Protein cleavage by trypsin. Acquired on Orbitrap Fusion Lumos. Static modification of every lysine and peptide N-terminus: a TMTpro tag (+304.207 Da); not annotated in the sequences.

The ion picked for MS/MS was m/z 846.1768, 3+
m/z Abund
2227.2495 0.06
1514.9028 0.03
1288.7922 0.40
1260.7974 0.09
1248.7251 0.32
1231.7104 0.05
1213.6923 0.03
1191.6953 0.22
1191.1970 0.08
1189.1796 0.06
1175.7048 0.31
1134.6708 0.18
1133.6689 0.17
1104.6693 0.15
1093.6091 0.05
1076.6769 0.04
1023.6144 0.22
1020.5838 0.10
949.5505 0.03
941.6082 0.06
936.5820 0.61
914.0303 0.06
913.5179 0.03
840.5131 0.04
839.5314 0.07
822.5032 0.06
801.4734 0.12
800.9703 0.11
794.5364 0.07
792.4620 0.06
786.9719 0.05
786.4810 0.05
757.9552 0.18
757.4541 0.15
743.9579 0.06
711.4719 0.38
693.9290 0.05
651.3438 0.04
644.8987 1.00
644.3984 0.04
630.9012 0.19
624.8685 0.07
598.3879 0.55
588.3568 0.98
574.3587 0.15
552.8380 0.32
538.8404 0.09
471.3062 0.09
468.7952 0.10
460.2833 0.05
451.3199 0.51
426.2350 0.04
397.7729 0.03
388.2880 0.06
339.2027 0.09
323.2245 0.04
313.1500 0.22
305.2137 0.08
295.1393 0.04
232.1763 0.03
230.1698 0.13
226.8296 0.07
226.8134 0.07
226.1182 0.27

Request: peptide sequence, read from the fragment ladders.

The precursor appears at m/z 846.1768 with charge 3+; its neutral mass is 2535.509 Da.

y series, C-terminal end first, starting from the mass of water plus a proton (19.018):
y1 451.3199: +432.3021 = K(+304.21)
y2 598.3879: +147.0680 = F
y3 711.4719: +113.0840 = L/I
y4 839.5314: +128.0595 = Q
y5 936.5820: +97.0506 = P
y6 1023.6144: +87.0324 = S
y8 1248.7251: +225.1107 = a mass that would fit P + Q
The whole peptide (MH+) lies 1287.79 above the last y ion, matching an open gap

b ions: N-terminus first, starting mass one proton (1.007):
b2 794.5364: +793.5291 = a mass that would fit G + K(+304.21), after taking off the terminal +304.21
b3 941.6082: +147.0718 = F
b4 1104.6693: +163.0611 = Y
b5 1175.7048: +71.0355 = A
b6 1288.7922: +113.0874 = L/I

What the steps support is <gap 793.5291>FYAL<gap 225.1107>SPQLFK; they leave the rest open. L is written for L/I.

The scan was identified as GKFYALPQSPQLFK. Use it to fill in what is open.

Gap 793.5291 -> [TMTpro]-GK[TMTpro] (793.531)
Gap 225.1107 -> PQ (225.111)
Its calculated mass is 2535.504 Da, and the precursor gives 2535.509.

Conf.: 0.99
Fragment annotation:
| m/z | ion |
|---|---|
| 644.8987 | b6^2+ |
| 588.3568 | b5^2+ |
| 936.5820 | y5 |
| 598.3879 | y2 |
| 451.3199 | y1 |
| 1288.7922 | b6 |
| 711.4719 | y3 |
| 552.8380 | b4^2+ |
| 1248.7251 | y8 |
| 1175.7048 | b5 |
| 226.1182 | int(PQ) |
| 1023.6144 | y6 |
| 313.1500 | int(PQS) |
| 1134.6708 | y7-18 13C |
| 757.9552 | b8^2+ 13C |
| 1133.6689 | y7-18 |
| 757.4541 | b8^2+ |
| 1104.6693 | b4 |
| 801.4734 | b9^2+ 13C |
| 800.9703 | b9^2+ |
| 468.7952 | y5^2+ |
| 339.2027 | int(LPQ) |
| 1260.7974 | a6 |
| 471.3062 | b3^2+ |
| 305.2137 | intact tag |
| 624.8685 | y8^2+ |
| 839.5314 | y4 |
| 794.5364 | b2 |
| 822.5032 | y4-17 |
| 941.6082 | b3 |
| 792.4620 | b9-17^2+ |
| 1231.7104 | y8-17 |
| 460.2833 | y5-17^2+ |
| 426.2350 | int(LPQS) |
| 651.3438 | int(PQSPQL) |
| 1076.6769 | a4 |
| 295.1393 | int(PQS-18) |
| 913.5179 | b11^2+ |
| 397.7729 | b2^2+ |